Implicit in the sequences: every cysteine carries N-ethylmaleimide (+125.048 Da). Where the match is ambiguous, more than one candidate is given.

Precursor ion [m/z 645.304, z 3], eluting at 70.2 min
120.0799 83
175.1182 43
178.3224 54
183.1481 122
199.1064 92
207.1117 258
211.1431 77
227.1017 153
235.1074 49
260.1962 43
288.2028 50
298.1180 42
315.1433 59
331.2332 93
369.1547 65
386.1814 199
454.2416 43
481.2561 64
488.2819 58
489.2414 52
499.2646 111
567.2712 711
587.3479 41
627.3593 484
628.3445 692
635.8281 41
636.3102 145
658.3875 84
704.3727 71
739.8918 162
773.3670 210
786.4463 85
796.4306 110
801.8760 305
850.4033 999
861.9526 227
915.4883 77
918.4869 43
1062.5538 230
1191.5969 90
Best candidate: SFPGPRPPCSFFEANR [90%]
Bonds covered: 6 of 15 | Observed mass: 1932.890 Da | Residues whose order the peaks leave open: S1-F2, P5-F11, E13-N15
Matched peaks:
120.0799 83 F immonium
175.1182 43 y1
178.3224 54 unassigned
183.1481 122 unassigned
199.1064 92 unassigned
207.1117 258 a2
211.1431 77 unassigned
227.1017 153 unassigned
235.1074 49 b2
260.1962 43 unassigned
288.2028 50 unassigned
298.1180 42 unassigned
315.1433 59 unassigned
331.2332 93 unassigned
369.1547 65 unassigned
386.1814 199 unassigned
454.2416 43 unassigned
481.2561 64 unassigned
488.2819 58 unassigned
489.2414 52 y4
499.2646 111 unassigned
567.2712 711 y14^3
587.3479 41 unassigned
627.3593 484 unassigned
628.3445 692 unassigned
635.8281 41 unassigned
636.3102 145 y5
658.3875 84 unassigned
704.3727 71 unassigned
739.8918 162 unassigned
773.3670 210 y12^2
786.4463 85 unassigned
796.4306 110 unassigned
801.8760 305 y13^2
850.4033 999 y14^2
861.9526 227 unassigned
915.4883 77 unassigned
918.4869 43 unassigned
1062.5538 230 unassigned
1191.5969 90 unassigned

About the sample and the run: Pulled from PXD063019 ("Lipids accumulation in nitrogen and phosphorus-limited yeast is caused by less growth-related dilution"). Species listed for the study: Yarrowia lipolytica and Rhodotorula toruloides. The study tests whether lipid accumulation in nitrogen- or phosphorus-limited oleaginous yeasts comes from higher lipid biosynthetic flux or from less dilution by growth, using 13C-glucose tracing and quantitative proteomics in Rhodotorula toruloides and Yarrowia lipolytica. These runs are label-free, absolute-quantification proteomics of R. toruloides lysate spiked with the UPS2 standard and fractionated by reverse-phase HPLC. Conditions of this sample: strain: IFO0880; material: cells; method: label-free data-dependent acquisition, Orbitrap Fusion Lumos. Protease: trypsin. The data were collected using HCD fragmentation.